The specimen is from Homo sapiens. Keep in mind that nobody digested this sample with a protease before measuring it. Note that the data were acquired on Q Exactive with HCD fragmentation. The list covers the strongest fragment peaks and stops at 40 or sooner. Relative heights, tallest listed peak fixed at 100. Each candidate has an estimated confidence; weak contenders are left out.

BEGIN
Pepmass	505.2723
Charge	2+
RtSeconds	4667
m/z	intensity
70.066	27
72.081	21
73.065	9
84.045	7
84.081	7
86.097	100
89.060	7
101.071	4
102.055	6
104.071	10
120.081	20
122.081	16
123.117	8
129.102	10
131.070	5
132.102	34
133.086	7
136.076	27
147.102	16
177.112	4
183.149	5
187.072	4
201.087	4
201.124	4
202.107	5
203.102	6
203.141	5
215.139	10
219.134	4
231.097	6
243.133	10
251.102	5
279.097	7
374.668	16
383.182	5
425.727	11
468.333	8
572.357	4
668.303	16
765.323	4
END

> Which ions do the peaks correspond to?
70.066 [imm(P)], 84.081 [imm(K-NH3)], 86.097 [imm(L/I)], 120.081 [imm(F)], 132.102 [y1], 136.076 [imm(Y)], 251.102 [a2], 279.097 [b2], 374.668 [b6-NH3++], 383.182 [b6++], 668.303 [b5]

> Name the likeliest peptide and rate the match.
YDFKNPII (confidence 95%)